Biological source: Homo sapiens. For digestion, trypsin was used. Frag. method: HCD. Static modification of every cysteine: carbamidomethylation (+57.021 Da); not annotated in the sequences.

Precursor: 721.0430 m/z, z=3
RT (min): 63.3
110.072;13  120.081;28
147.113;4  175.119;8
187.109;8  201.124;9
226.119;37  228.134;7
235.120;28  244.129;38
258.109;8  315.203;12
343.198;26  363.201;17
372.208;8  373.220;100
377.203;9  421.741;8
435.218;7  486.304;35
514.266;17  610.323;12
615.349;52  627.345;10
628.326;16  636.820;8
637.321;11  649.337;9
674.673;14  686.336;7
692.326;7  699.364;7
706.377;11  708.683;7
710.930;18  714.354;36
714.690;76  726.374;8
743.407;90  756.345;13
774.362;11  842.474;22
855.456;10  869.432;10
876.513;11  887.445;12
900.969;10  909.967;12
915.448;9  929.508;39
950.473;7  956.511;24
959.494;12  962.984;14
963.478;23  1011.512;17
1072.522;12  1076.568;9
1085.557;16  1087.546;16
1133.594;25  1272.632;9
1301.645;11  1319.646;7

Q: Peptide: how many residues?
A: Peptide length = 21 residues.

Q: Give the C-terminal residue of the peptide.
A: Arginine (R).

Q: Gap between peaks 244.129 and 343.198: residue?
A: For a gap of 99.069, the match is valine (V), with residue mass 99.068.

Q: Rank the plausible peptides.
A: GSVVGN(deam)LATDLGFSVQELPTR
Estimated confidence: confident, 99%

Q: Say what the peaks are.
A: 373.22 [y3], 743.41 [y6], 615.35 [y5], 929.51 [y8], 244.13 [b3], 226.12 [b3-H2O], 486.30 [y4], 120.08 [Imm-F], 343.20 [b4], 1133.59 [y10], 842.47 [y7], 1011.51 [b11-NH3], 363.20 [y6-H2O++], 1085.56 [b12], 628.33 [b7], 909.97 [y17++], 959.49 [y18++], 315.20 [a4], 610.32 [b7-H2O], 887.45 [a10], 1301.65 [b14-H2O], 900.97 [y17-H2O++], 915.45 [b10], 1076.57 [y9], 726.37 [y6-NH3], 258.11 [QE internal], 175.12 [y1], 372.21 [y6++], 187.11 [SV internal], 421.74 [y7++], 228.13 [VQ internal], 699.36 [b8], 1319.65 [b14]

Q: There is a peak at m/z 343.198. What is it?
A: The peak at m/z 343.198 comes from b4, that is, the first 4 residues (GSVV), charge 1+.

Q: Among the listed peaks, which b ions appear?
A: b3, b4, b7, b8, b10, b12 and b14.